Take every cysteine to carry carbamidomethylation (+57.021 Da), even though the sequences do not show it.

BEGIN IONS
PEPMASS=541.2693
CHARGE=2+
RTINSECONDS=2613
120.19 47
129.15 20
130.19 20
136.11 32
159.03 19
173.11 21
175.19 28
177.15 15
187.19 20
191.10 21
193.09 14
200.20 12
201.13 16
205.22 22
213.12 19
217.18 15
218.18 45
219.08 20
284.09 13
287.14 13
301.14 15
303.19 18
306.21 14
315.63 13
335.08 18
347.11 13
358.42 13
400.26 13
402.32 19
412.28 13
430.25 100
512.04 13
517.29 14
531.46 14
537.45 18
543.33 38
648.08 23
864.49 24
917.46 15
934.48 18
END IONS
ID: FGNGYLPDAK
Confidence: confident
Calculated monoisotopic mass: 1080.5240 Da
Precursor mass error: +0.0 ppm
Ions assigned: 129.15 (y1-H2O) | 136.11 (immonium Y) | 177.15 (a2) | 187.19 (b2-H2O) | 200.20 (y2-H2O) | 201.13 (y2-NH3) | 205.22 (b2) | 218.18 (y2) | 301.14 (b3-H2O) | 412.28 (y4-H2O) | 430.25 (y4) | 543.33 (y5) | 864.49 (b8) | 917.46 (b9-H2O or y9-NH3) | 934.48 (y9)

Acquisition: Source organism: Mycolicibacterium smegmatis. The sample: material: whole cells; medium: Middlebrook 7H9; time: mid-exponential phase (OD600 0.8); genotype: nagA deletion mutant. Proteins were subjected to digestion with trypsin. MS used: Orbitrap Fusion. MS2 resolution: low (0.5 m/z tolerance).